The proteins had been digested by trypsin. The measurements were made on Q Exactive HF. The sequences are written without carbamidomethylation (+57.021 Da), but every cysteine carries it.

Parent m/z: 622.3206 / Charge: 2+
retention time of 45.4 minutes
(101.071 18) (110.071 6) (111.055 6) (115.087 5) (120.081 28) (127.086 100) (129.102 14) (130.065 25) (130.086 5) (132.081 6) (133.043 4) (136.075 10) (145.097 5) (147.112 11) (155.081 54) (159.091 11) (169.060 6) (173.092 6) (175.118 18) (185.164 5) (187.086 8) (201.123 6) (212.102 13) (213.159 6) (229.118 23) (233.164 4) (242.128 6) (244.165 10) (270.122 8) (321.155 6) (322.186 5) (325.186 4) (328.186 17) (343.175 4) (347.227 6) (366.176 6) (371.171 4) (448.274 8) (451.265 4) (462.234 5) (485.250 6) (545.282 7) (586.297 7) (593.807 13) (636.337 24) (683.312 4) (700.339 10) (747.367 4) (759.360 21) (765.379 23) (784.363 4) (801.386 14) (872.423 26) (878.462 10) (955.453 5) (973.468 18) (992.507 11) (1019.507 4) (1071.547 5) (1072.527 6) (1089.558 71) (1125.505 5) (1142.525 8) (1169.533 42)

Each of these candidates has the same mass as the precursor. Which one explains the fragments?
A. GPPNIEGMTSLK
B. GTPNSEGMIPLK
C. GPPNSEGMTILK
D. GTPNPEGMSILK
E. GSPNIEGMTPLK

It's A: GPPNIEGMTSLK. b and y ions that find a matching peak: 12 for A, 2 for B, 8 for C, 2 for D and 2 for E.

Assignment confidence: 99%
Marked peaks: 127.086 = a2; 129.102 = y1-18; 130.086 = y1-17; 147.112 = y1; 155.081 = b2; 201.123 = internal SL; 212.102 = internal PN; 325.186 = internal PNI; 347.227 = y3; 366.176 = b4; 448.274 = y4; 462.234 = b5-17; 545.282 = y10^2; 593.807 = y11^2; 636.337 = y6; 747.367 = y7-18; 765.379 = y7; 878.462 = y8; 992.507 = y9; 1071.547 = y10-18; 1072.527 = y10-17; 1089.558 = y10